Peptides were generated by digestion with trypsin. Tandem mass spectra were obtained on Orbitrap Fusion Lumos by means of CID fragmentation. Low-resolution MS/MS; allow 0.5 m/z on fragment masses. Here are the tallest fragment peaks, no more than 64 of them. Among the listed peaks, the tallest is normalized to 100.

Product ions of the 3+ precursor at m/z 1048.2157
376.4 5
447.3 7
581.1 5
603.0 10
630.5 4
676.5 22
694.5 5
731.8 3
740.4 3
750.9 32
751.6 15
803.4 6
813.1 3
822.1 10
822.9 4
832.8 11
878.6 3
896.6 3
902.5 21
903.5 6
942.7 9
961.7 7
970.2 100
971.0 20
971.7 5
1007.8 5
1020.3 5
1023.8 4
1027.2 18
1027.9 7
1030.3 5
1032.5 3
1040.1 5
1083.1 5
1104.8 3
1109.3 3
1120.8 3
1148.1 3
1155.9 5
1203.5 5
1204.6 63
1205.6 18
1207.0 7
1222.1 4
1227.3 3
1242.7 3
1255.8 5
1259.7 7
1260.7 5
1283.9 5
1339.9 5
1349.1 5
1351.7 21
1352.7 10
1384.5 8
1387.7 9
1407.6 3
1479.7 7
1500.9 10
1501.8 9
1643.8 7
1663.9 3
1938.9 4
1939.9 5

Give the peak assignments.
376.4 [y_1 +K(+229.16)] | 447.3 [y_2 +A] | 1204.6 [y_9] | 603.0 [y_9^2] | 1351.7 [y_10 +F] | 676.5 [y_10^2] | 1479.7 [y_11 +Q] | 740.4 [y_11^2] | 822.1 [y_12^2 +Y] | 878.6 [y_13^2 +I] | 942.7 [y_14^2 +Q] | 1227.3 [y_20^2] | 803.4 [b_5] | 902.5 [b_6 +V] | 1259.7 [b_10] | 1387.7 [b_11 +Q] | 1500.9 [b_12 +I] | 750.9 [b_12^2] | 1663.9 [b_13 +Y] | 832.8 [b_13^2] | 896.6 [b_14^2 +Q] | 1938.9 [b_15 +F] | 970.2 [b_15^2] | 971.7 [b_7-18] | 1242.7 [b_10-17] | 903.5 [b_6+i] | 1205.6 [y_9+i] | 1260.7 [b_10+i] | 1352.7 [y_10+i] | 1501.8 [b_12+i] | 1939.9 [b_15+i]

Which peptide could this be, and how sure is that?
(+229.16)-LMSELVSNGVQIYQFPTDDDTIAK(+229.16)
Probability correct: 0.99

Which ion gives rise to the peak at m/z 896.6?
m/z 896.6 is identified as b_14^2, representing the first 14 residues (LMSELVSNGVQIYQ), charge 2+.